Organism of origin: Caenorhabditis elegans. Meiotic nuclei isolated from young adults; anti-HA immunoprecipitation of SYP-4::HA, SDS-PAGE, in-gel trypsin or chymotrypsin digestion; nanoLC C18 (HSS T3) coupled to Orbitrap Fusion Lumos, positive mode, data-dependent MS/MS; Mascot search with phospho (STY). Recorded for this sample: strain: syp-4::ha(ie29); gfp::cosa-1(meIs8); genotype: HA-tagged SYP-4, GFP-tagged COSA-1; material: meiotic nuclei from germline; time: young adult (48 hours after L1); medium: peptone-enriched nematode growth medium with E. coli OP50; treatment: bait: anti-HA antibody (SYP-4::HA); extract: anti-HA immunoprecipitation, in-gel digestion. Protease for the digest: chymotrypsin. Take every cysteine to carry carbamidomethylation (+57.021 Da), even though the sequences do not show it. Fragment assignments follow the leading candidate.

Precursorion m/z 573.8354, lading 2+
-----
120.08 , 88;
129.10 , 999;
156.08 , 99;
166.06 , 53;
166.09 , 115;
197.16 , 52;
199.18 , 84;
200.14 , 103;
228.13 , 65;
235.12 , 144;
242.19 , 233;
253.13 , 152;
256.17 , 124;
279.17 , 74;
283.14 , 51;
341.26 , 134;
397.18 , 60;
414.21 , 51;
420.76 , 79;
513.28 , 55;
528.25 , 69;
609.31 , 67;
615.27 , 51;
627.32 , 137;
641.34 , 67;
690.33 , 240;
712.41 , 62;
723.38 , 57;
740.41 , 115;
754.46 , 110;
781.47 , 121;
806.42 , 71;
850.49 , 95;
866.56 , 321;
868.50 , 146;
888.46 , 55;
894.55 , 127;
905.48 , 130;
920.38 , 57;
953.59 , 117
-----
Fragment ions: y1 = 166.09, y2 = 279.17, y7 = 806.42, y8 = 905.48, b2 = 242.19, b3 = 341.26, b7 = 754.46, b8 = 868.50, y8-NH3 = 888.46, b8-H2O = 850.49, internal-NNGK = 414.21, Imm-F = 120.08
Likeliest peptide: LKVNNGKNLF
Posterior probability: 99%
Mods: none; Elemental formula: C52H87N15O14; Precursor mass error: +0.5 ppm; Matched intensity: 26%; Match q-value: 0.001; Taxon: Caenorhabditis elegans; Measured neutral mass: 1145.656 Da; Order taken from the database: L1-K2, N4-K7